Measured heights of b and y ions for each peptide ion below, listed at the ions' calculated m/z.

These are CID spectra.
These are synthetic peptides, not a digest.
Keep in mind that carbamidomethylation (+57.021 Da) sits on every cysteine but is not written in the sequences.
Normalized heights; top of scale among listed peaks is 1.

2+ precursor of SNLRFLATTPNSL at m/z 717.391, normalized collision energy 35
315.166 <0.020> = b3
333.177 <0.010> = y3
430.230 <0.580> = y4
471.267 <0.050> = b4
531.277 <0.550> = y5
608.328 <0.040> = b11(2+)
616.854 <0.020> = y11(2+)
618.336 <0.040> = b5
632.325 <0.210> = y6
651.844 <0.210> = b12(2+)
703.362 <0.260> = y7
731.420 <0.360> = b6
802.457 <0.420> = b7
816.446 <0.030> = y8
903.505 <0.680> = b8
963.515 <0.040> = y9
1004.552 <1.000> = b9
1119.616 <0.010> = y10
1215.648 <0.020> = b11

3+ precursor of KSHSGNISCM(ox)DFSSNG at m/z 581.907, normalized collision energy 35
190.082 <0.030> = y2
277.114 <0.020> = y3
353.193 <0.010> = b3
362.690 <0.150> = b7(2+)
364.146 <0.030> = y4
406.206 <0.070> = b8(2+)
486.222 <0.060> = b9(2+)
497.247 <0.020> = b5
511.215 <0.020> = y5
559.740 <0.110> = b10(2+)
611.290 <0.010> = b6
617.253 <0.120> = b11(2+)
626.242 <0.030> = y6
690.787 <0.420> = b12(2+)
724.374 <0.020> = b7
734.303 <1.000> = b13(2+)
764.793 <0.010> = y14(2+)
773.277 <0.050> = y7
777.819 <0.580> = b14(2+)
811.406 <0.010> = b8
834.841 <0.180> = b15(2+)
933.308 <0.060> = y8
1020.340 <0.030> = y9

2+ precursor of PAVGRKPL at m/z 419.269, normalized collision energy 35
132.102 <0.060> = y1
169.097 <0.450> = b2
229.155 <0.320> = y2
268.166 <0.140> = b3
305.195 <0.050> = b6(2+)
325.187 <0.020> = b4
335.224 <0.390> = y6(2+)
353.722 <0.220> = b7(2+)
357.250 <0.040> = y3
370.742 <0.440> = y7(2+)
481.288 <0.070> = b5
513.351 <0.030> = y4
570.372 <0.590> = y5
609.383 <0.480> = b6
669.441 <1.000> = y6
706.436 <0.040> = b7
740.478 <0.300> = y7